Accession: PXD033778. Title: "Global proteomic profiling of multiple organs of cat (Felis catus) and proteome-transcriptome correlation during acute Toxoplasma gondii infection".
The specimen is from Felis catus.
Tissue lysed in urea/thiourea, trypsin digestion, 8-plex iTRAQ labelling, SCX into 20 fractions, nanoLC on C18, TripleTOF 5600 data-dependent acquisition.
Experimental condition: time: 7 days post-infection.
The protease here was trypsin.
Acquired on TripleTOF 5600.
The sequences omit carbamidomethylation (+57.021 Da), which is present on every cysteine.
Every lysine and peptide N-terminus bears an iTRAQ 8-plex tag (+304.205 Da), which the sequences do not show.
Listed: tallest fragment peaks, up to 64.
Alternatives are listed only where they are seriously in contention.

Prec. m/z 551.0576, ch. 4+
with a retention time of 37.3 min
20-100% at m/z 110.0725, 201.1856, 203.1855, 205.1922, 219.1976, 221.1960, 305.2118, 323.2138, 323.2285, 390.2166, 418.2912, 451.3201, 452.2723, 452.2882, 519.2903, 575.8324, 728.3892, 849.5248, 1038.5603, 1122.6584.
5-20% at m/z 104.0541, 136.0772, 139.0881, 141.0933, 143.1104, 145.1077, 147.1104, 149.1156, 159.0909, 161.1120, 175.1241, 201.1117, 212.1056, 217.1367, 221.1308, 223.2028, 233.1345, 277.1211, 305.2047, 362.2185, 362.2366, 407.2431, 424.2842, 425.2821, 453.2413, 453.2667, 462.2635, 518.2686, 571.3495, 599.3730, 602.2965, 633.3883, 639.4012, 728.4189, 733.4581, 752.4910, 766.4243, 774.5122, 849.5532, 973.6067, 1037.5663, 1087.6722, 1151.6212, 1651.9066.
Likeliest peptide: FFEMIENHPLSTK (90%)
Modifications: only the fixed ones; Monoisotopic mass: 2200.1812 Da; Precursor error: +9.1 ppm; Explained intensity: 28%; Bond coverage: 6 of 12; Protein match: Ubiquitin conjugation factor E4 (UBE4B, A0ABI8A9F8); Residues: 1009-1021; Organism: Felis catus; Neutral mass: 2200.201 Da
Matched peaks:
y1+ 451.32
y3+ 639.40
y4+ 752.49
y5+ 849.52
b1+ 452.29
b3+ 728.39
a1+ 424.28
a2+ 571.35
immonium M 104.05
immonium H 110.07
whole tag 305.21